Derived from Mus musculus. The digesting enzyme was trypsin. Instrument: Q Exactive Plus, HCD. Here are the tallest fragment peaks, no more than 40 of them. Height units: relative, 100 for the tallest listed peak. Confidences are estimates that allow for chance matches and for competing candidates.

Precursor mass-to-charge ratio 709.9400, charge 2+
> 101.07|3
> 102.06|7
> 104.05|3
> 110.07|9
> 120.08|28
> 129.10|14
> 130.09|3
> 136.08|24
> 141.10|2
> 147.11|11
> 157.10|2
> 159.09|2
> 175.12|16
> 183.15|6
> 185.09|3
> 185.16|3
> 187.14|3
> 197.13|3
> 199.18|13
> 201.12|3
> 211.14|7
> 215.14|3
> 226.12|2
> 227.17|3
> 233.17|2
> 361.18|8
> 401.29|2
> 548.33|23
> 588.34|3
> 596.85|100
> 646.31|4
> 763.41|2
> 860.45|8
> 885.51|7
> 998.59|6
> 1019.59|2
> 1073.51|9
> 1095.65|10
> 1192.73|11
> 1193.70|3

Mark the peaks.
175.12 [y1 +R]; 401.29 [y3 +LL]; 885.51 [y7]; 1095.65 [y9 +PL]; 548.33 [y9++]; 596.85 [y10++ +P]; 227.17 [b2 +LI]; 588.34 [y10-NH3++]; 199.18 [a2]; 183.15 [int(IP-CO)]; 211.14 [int(IP)]; 101.07 [imm Q]; 102.06 [imm E]

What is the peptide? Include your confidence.
- LIPPLNQLELLR	almost certain

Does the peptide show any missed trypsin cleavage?
Zero missed sites.